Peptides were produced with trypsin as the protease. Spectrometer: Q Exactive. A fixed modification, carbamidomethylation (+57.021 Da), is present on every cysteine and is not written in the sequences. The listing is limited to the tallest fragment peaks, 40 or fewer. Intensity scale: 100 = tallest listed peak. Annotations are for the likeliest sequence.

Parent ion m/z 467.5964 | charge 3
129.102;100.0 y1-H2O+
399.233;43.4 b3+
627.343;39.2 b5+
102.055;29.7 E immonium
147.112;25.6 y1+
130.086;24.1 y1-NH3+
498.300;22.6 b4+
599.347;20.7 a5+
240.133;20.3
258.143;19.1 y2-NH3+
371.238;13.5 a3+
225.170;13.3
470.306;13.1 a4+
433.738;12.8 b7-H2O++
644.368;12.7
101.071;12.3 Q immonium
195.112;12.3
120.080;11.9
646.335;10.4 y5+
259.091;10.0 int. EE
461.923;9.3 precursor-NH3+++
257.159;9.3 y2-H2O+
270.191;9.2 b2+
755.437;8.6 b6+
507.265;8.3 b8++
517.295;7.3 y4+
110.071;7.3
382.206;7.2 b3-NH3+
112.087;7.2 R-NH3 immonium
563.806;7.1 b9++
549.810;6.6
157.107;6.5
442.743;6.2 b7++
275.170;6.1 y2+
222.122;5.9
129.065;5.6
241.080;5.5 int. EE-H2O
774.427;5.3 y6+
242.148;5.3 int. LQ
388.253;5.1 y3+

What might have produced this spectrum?
RLEVEKEELQK (99%)

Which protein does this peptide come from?
BMA-MYO-3 (Bma-myo-3, A0A1P6BIP7), residues 1546 to 1556; it is shared, with other genes numbering 1.

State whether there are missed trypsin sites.
Missed cleavage count: 2; located after R1 and K6.

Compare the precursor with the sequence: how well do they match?
Calculation gives m/z 467.5963, hence an error of +0.2 ppm.

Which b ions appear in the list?
b2, b3, b4, b5, b6, b7, b8 and b9.